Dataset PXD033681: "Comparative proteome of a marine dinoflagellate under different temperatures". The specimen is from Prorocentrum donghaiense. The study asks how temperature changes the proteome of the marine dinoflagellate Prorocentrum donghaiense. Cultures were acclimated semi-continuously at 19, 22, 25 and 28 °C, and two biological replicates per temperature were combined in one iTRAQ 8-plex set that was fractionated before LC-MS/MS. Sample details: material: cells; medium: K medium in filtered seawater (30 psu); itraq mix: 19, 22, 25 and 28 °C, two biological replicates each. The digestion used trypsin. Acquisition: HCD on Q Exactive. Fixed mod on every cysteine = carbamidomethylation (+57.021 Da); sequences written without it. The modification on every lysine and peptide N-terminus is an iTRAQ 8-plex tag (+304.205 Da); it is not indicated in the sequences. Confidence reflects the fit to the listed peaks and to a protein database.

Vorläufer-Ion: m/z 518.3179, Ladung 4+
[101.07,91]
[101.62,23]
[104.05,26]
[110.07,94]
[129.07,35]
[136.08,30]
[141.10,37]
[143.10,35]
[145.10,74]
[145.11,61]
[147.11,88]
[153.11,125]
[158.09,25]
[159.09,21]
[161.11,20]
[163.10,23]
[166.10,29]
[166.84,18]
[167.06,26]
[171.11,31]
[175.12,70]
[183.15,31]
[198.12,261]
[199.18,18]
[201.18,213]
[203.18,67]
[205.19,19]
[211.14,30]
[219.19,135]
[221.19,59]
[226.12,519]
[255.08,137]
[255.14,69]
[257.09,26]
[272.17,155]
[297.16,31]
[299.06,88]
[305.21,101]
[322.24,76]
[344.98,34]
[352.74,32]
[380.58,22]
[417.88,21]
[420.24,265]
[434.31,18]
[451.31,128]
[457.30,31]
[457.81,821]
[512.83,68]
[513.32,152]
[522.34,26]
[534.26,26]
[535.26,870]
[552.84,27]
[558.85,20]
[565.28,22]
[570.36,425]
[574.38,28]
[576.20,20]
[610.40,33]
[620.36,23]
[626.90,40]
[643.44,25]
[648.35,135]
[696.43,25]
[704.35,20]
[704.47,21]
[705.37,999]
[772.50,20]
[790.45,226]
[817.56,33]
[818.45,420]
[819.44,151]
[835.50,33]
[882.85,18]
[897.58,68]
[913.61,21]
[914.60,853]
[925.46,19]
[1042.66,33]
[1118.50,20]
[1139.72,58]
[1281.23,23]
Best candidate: DDLGLLPQPLKPR, secure
Calculated mass: 2069.2458 Da
Mass error: -1.6 ppm
Bonds covered: 11 of 12
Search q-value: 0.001
From protein: DUF6815 domain-containing protein (PCOR1329_LOCUS55103, A0ABN9V6D5)
Order not shown by the fragments: P9-L10
Peaks accounted for: 101.07 [immonium Q]; 158.09 [y(1)-NH3]; 171.11 [int. LG]; 175.12 [y(1)]; 183.15 [int. LP-CO]; 198.12 [int. PQ-CO]; 211.14 [int. LP]; 226.12 [int. PQ]; 255.14 [y(2)-NH3]; 272.17 [y(2)]; 305.21 [whole tag]; 352.74 [y(3)++]; 380.58 [y(7)+++]; 420.24 [b(1)]; 457.81 [y(5)++]; 513.32 [y(6)-NH3++]; 535.26 [b(2)]; 570.36 [y(7)++]; 620.36 [a(3)]; 626.90 [y(8)++]; 643.44 [int. PLK]; 648.35 [b(3)]; 704.47 [y(3)]; 705.37 [b(4)]; 790.45 [a(5)]; 818.45 [b(5)]; 897.58 [y(5)-NH3]; 914.60 [y(5)]; 1042.66 [y(6)]; 1139.72 [y(7)]